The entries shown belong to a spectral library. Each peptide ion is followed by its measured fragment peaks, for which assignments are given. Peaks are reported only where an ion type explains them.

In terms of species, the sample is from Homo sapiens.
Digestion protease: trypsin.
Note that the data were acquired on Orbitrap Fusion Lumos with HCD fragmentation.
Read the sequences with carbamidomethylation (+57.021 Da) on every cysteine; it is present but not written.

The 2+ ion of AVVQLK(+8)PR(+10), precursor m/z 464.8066
143.118; 59 a2
171.113; 43 b2
185.128; 15 y1
228.135; 23 internal VQ
282.181; 24 y2
321.709; 21 y5-NH3^2+
330.221; 13 y5^2+
379.755; 56 y6^2+
418.291; 25 y3
531.376; 75 y4
642.408; 11 y5-NH3
659.436; 90 y5
758.504; 100 y6
Posterior probability: 0.99

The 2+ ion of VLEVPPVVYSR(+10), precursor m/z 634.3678
136.076; 10 imm. Y
185.127; 7 y1
185.165; 27 a2
197.128; 3 internal VP
213.160; 29 b2
215.139; 3 internal LE-CO
243.134; 7 internal LE
342.203; 33 b3
365.710; 5 y6^2+
414.237; 35 y7^2+
534.289; 3 y4
730.415; 14 y6
827.468; 100 y7
926.534; 14 y8
996.569; 3 b9
1055.577; 23 y9
Posterior probability: 0.99

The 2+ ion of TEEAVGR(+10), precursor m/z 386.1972
185.128; 35 y1
203.103; 62 a2
213.088; 8 b2-H2O
231.099; 21 b2
412.257; 35 y4
523.289; 18 y5-H2O
541.300; 100 y5
652.331; 13 y6-H2O
670.343; 34 y6
Posterior probability: 0.98

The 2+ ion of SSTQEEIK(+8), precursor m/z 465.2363
137.116; 78 y1-H2O
147.076; 66 a2
155.127; 57 y1
175.071; 47 b2
258.108; 26 b3-H2O
268.211; 40 y2
413.209; 69 y7-NH3^2+
526.297; 46 y4
654.355; 56 y5
755.404; 100 y6
Posterior probability: 0.99